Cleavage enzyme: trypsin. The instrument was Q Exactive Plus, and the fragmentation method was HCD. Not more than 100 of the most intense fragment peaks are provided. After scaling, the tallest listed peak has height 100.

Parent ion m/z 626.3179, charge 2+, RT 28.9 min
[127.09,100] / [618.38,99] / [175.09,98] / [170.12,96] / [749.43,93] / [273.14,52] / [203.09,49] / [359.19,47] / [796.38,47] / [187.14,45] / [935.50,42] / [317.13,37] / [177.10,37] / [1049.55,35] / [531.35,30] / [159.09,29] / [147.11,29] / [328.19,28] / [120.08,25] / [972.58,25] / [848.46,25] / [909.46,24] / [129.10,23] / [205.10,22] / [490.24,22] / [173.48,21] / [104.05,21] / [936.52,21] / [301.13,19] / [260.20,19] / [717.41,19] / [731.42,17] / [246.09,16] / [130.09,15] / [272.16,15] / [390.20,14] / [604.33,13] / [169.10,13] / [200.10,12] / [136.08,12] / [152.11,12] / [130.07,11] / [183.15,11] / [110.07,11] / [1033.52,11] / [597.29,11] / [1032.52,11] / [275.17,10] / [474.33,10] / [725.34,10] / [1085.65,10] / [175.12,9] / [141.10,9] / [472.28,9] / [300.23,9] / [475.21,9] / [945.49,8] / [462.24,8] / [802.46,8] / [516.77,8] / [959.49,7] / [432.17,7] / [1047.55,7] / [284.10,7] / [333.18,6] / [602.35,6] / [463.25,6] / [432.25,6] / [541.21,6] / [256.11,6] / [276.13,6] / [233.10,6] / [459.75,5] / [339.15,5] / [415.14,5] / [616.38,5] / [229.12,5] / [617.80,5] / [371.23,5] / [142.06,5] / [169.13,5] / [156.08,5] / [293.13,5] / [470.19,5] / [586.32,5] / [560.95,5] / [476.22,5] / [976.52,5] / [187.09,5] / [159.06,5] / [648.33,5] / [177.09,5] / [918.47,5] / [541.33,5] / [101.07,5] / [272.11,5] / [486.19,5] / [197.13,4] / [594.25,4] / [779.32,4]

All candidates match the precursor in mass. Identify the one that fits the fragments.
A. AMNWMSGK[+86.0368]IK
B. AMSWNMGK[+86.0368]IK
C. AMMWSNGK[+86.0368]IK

(A)

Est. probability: 0.90
Labelled peaks:
147.11 y1
260.20 y2
474.33 y3
531.35 y4
618.38 y5
749.43 y6
935.50 y7
1049.55 y8
203.09 b2
317.13 b3
129.10 y1-H2O
130.09 y1-NH3
918.47 y7-NH3
459.75 y7-NH3++
1032.52 y8-NH3
516.77 y8-NH3++
486.19 b4-NH3
175.09 a2
617.80 precursor-NH3++
359.19 internal SGK[+86.0368]
432.17 internal MNW
472.28 internal SGK[+86.0368]I
490.24 internal MSGK[+86.0368]
104.05 imm(M)
159.09 imm(W)
1033.52 y8-NH3 M+1